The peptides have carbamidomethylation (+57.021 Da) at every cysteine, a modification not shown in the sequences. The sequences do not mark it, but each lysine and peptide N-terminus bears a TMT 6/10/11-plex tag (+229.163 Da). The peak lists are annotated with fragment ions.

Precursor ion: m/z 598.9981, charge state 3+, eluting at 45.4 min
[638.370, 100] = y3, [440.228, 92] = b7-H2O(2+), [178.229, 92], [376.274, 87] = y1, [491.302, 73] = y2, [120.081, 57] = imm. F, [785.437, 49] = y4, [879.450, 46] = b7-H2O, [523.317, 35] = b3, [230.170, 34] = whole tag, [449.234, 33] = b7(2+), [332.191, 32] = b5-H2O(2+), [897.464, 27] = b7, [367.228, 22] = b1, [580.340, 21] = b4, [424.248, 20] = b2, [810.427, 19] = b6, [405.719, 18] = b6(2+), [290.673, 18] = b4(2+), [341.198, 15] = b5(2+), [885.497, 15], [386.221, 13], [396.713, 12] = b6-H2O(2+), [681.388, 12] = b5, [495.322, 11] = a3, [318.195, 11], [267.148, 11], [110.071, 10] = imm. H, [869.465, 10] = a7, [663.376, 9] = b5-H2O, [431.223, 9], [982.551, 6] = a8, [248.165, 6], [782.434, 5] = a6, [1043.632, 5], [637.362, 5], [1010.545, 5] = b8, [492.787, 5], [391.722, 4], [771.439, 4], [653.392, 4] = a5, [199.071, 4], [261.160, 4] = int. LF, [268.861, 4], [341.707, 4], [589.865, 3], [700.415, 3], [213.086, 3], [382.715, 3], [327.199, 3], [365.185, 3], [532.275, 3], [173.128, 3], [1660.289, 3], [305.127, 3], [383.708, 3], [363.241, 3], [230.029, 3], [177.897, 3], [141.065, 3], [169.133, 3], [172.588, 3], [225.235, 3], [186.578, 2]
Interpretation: HGVGTESLFFDK (99%)
Molecular formula: C77[13C]8H129N17[15N]2O23
Calculated monoisotopic mass: 1793.9718 Da
Precursor mass error: +0.4 ppm
Cleavages seen: 11 of 11
Neutral mass: 1793.972 Da
Order not shown by the fragments: none

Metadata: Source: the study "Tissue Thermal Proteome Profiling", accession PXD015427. The sample comes from Rattus norvegicus. The digest was prepared with trypsin. Which instrument and fragmentation? Q Exactive and HCD.